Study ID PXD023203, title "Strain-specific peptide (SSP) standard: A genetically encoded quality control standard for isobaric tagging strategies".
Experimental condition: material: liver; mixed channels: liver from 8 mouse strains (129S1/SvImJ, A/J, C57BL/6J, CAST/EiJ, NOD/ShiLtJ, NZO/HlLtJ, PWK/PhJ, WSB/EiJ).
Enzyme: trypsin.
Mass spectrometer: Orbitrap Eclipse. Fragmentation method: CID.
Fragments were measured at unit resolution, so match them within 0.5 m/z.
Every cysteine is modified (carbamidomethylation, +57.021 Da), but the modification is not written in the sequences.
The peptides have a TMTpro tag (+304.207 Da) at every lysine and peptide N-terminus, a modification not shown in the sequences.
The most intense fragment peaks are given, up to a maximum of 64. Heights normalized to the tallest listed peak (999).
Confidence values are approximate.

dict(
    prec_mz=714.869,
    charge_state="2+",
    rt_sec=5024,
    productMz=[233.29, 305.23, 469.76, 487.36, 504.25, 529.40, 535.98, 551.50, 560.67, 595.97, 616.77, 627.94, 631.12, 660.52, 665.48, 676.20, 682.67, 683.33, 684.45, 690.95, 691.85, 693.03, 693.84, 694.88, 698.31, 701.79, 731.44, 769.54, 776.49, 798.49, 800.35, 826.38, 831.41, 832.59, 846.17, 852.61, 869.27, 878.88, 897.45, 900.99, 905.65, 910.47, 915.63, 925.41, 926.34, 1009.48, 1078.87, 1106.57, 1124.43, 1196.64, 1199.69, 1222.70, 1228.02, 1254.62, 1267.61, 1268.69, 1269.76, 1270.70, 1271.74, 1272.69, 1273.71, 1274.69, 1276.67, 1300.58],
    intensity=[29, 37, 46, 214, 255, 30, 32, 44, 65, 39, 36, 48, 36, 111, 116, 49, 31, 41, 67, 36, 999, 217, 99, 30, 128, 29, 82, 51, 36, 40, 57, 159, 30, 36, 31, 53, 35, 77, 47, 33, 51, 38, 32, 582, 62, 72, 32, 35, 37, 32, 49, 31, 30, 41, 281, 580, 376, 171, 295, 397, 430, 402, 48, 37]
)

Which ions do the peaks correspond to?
{"y4+": 504.25, "y6+": 660.52, "y7+": 731.44, "y9+": 1009.48, "b3+": 698.31, "b5+": 826.38, "b6+": 925.41, "b9+": 1254.62, "y4-NH3+": 487.36, "a6+": 897.45, "b6+ M+1": 926.34}

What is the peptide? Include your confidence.
S(fo)MFAGVPTMR
Conf.: probable, 90%

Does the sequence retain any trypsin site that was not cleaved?
Zero.

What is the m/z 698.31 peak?
m/z: 698.31 | Ion: b3+ | Description: the first 3 residues (SMF), charge 1+

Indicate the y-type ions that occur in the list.
y4, y6, y7 and y9.